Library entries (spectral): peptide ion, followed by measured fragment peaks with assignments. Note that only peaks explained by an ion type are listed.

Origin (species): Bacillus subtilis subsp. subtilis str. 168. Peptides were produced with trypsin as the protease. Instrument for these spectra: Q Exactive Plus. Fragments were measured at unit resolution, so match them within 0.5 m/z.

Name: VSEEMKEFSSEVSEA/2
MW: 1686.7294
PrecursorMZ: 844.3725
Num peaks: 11
306.17 18 y3
691.93 22 b12^2
704.26 18 b6
708.36 38 y7
800.09 42 b14^2
980.40 65 b8
1067.41 57 b9
1154.57 31 b10
1283.41 54 b11
1382.61 100 b12
1469.61 30 b13
P(correct): 99%